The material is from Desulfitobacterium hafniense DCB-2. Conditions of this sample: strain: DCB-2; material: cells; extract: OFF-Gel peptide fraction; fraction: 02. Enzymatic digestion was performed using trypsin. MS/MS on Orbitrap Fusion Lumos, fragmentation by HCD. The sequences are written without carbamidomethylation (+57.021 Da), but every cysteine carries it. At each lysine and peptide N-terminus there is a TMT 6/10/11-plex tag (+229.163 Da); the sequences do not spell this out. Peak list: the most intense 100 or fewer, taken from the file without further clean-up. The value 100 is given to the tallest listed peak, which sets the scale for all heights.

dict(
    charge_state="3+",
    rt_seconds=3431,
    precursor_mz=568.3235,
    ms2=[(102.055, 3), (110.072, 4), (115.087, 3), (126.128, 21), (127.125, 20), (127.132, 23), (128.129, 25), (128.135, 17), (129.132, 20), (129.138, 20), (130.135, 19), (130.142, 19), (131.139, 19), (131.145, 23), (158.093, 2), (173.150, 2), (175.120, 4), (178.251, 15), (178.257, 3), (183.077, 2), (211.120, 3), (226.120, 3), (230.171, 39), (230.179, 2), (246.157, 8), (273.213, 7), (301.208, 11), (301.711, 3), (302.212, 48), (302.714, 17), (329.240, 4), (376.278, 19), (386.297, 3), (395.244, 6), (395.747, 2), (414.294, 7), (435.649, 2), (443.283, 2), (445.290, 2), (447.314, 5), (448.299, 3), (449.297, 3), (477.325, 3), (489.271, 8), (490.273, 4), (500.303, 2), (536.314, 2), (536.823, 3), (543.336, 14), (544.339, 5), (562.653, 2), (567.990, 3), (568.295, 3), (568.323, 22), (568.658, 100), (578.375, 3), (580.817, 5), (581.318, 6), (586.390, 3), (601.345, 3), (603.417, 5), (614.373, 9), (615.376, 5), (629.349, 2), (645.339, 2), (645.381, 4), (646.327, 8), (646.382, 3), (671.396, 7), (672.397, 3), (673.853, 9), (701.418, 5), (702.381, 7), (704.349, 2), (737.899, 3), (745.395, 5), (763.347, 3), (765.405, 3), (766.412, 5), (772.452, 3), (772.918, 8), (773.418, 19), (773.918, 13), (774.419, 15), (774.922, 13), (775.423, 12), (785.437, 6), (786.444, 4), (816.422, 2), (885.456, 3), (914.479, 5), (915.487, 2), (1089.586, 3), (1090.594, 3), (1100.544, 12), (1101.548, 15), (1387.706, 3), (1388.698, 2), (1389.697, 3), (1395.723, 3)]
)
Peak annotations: 376.278 y1+ +K, 603.417 y3+ +AR, 302.212 y3++, 395.244 y5++ +AD, 1089.586 y8+ +GNE, 580.817 y9++ +A, 645.339 y10++ +E, 301.208 b1+ +A, 414.294 b2+ +L, 543.336 b3+ +E, 614.373 b4+ +A, 671.396 b5+ +G, 785.437 b6+ +N, 914.479 b7+ +E, 1100.544 b9+ +AD, 586.390 y3-NH3+, 701.418 y4-NH3+, 772.452 y5-NH3+, 273.213 a1+, 386.297 a2+, 562.653 precursor-NH3+++, 568.323 precursor+++, 102.055 imm(E), 230.171 intact tag, 126.128 reporter, 127.125 reporter, 127.132 reporter, 128.129 reporter, 128.135 reporter, 129.132 reporter, 129.138 reporter, 130.135 reporter, 130.142 reporter, 131.139 reporter, 131.145 reporter, 302.714 y3++ isotope, 395.747 y5++ isotope, 544.339 b3+ isotope, 581.318 y9++ isotope, 615.376 b4+ isotope, 672.397 b5+ isotope, 786.444 b6+ isotope, 915.487 b7+ isotope, 1090.594 y8+ isotope, 1101.548 b9+ isotope
Best candidate: ALEAGNEADARK
Conf.: 99%
Lower-ranked matches: none close
Modified residues: only the fixed ones | Calculated monoisotopic mass: 1701.9415 Da | Error: +4.2 ppm | Share of listed intensity explained: 60% | Backbone bonds with an ion: 9 of 11 | Protein match: Phage shock protein A, PspA (Dhaf_3075, B8G037) | Protein positions: 78-89 | Neutral mass: 1701.949 Da | Order not shown by the fragments: A8-D9, A10-R11